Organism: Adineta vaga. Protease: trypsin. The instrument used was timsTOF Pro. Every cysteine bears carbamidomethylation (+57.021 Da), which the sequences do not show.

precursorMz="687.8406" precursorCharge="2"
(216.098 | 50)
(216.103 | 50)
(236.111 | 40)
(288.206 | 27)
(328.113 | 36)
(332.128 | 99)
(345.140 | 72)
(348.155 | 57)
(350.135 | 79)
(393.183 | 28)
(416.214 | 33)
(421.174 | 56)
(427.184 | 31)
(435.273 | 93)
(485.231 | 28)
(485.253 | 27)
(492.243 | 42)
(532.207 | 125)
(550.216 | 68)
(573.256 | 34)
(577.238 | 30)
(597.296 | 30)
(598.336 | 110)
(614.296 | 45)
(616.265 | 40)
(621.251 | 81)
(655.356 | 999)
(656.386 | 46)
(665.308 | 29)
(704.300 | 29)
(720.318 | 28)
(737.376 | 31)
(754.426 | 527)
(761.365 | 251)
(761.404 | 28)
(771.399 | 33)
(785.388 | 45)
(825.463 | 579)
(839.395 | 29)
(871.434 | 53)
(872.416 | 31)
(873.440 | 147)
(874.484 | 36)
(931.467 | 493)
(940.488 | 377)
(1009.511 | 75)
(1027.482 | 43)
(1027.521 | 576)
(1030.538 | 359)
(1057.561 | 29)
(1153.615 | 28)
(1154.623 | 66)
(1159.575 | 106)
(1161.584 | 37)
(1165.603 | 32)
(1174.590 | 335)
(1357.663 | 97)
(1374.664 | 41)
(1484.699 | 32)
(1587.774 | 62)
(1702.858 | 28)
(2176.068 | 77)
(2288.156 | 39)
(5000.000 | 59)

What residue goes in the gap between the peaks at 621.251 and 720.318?
The residue matching the gap of 99.067 is valine (V), residue mass 99.068.

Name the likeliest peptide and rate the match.
AEFSDAVGYFIR 0.99

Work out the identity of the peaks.
288.206,y2
435.273,y3
598.336,y4
655.356,y5
754.426,y6
825.463,y7
940.488,y8
1027.521,y9
1174.590,y10
348.155,b3
550.216,b5
621.251,b6
720.318,b7
1009.511,y9-H2O
532.207,b5-H2O
1374.664,p
350.135,int(FSD)
421.174,int(FSDA)

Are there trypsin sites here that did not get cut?
The peptide contains none.

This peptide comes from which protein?
Metallo-beta-lactamase domain-containing protein (EDS130_LOCUS23539, A0A816F6E3, Adineta ricciae), residues 167 to 178 (shared; other genes: 1).

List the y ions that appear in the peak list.
y2, y3, y4, y5, y6, y7, y8, y9 and y10.